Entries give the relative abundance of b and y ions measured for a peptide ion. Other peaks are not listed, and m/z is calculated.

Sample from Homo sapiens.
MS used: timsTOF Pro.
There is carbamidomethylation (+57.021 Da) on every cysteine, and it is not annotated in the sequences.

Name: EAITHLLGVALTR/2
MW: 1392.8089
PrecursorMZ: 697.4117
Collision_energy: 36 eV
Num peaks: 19
201.0870 31 b2
276.1666 31 y2
314.1711 18 b3
389.2507 29 y3
415.2187 42 b4
460.2878 21 y4
552.2776 28 b5
559.3562 16 y5
616.3777 64 y6
665.3617 46 b6
729.4617 100 y7
778.4457 21 b7
835.4672 13 b8
842.5458 41 y8
934.5356 13 b9
979.6047 27 y9
1005.5728 4 b10
1080.6525 12 y10
1118.6569 16 b11

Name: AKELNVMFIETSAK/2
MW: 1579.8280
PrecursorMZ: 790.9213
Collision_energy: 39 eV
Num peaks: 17
305.1819 65 y3
329.1819 70 b3
406.2296 62 y4
442.2660 83 b4
535.2722 100 y5
556.3090 35 b5
648.3563 46 y6
655.3774 55 b6
786.4178 30 b7
795.4247 93 y7
926.4652 90 y8
933.4863 15 b8
1025.5336 75 y9
1139.5765 55 y10
1175.6129 15 b10
1252.6606 28 y11
1381.7031 70 y12

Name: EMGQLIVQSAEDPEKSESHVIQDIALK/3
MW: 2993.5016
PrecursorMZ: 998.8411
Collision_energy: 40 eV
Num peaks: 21
261.0904 100 b2
444.3181 16 y4
446.1704 39 b4
518.8111 42 y9^2
559.2545 16 b5
672.3385 71 b6
687.4036 61 y6
734.4119 66 y13^2
771.4069 58 b7
800.4876 74 y7
899.4655 16 b8
936.4382 85 b17^2
969.4944 95 y17^2
1048.5289 81 y19^2
1112.5582 66 y20^2
1154.5599 65 b21^2
1162.0924 58 y21^2
1218.5892 48 b22^2
1218.6345 79 y22^2
1275.1765 16 y23^2
1424.7053 19 b26^2

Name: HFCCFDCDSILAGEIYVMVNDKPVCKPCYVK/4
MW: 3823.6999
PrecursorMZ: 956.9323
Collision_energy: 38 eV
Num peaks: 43
333.6676 46 y5^2
376.6358 70 b5^2
434.1493 30 b6^2
445.1653 9 b3
477.7304 28 y7^2
514.1646 34 b7^2
569.2752 58 y4
571.6780 34 b8^2
605.1959 15 b4
615.1941 28 b9^2
639.8385 42 y10^2
666.3279 29 y5
671.7361 100 b10^2
697.3520 29 y11^2
728.2781 69 b11^2
752.2643 17 b5
754.3734 7 y12^2
763.7967 37 b12^2
792.3074 15 b13^2
794.4229 15 y6
803.9077 40 y13^2
856.8287 8 b14^2
867.2913 29 b6
869.4279 17 y14^2
913.3708 30 b15^2
918.9621 18 y15^2
954.4536 8 y7
994.9024 35 b16^2
1000.4938 41 y16^2
1027.3219 7 b7
1053.5220 17 y8
1057.0358 25 y17^2
1121.5571 18 y18^2
1142.3489 7 b8
1150.0679 61 y19^2
1150.5747 61 y9
1185.5864 44 y20^2
1229.3809 37 b9
1242.1284 51 y21^2
1342.4650 51 b10
1393.6967 19 y11
1479.7152 15 y25^2
1583.6075 15 b13

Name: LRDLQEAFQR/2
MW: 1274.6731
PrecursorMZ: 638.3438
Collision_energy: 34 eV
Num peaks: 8
385.2194 47 b3
521.2831 69 y4
755.4046 100 b6
826.4418 47 b7
891.4683 10 y7
973.5101 50 b8
1006.4952 25 y8
1101.5687 43 b9